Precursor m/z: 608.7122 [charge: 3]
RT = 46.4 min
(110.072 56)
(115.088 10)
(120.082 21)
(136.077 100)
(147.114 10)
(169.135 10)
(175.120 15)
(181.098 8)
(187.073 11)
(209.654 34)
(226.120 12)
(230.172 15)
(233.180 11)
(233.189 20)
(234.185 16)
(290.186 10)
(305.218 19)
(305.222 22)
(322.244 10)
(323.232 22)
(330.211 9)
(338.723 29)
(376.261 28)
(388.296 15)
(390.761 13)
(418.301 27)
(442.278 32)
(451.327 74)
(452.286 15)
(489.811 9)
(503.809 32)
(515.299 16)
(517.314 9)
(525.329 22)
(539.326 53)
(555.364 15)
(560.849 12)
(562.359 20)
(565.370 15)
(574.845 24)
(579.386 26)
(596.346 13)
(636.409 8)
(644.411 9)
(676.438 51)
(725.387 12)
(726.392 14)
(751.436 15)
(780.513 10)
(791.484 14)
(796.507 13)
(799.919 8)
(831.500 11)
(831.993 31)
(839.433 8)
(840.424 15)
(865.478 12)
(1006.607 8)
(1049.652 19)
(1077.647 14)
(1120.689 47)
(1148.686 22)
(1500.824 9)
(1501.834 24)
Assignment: (+304.21)-RISFPTAAPQK(+304.21), 0.98
Mods: a TMTpro tag on the N-terminus and a TMTpro tag on K11
Formula: C71[13C]14H140N18[15N]4O21
Monoisotopic mass: 1823.0914 Da
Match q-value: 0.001
Source protein: Protein unc-13 homolog A (Unc13a, Q4KUS2)
Organism: Mus musculus
Order not shown by the fragments: R1-T6
Fragment ions: Imm-F = 120.082; whole tag = 305.218; y3-NH3++ = 330.211; y3++ = 338.723; y1 = 451.327; b6++ = 503.809; b7++ = 539.326; y2-NH3 = 562.359; b8++ = 574.845; y2 = 579.386; b3-NH3 = 644.411; y3 = 676.438; b4-NH3 = 791.484; b6 = 1006.607; a7 = 1049.652; b7 = 1077.647; a8 = 1120.689; b8 = 1148.686

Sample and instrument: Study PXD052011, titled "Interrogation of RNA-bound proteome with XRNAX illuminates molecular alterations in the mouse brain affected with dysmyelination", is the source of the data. This one is from Mus musculus. Recorded for this sample: material: whole brain. Cleavage enzyme: trypsin. Instrument and fragmentation method: Q Exactive HF-X, HCD.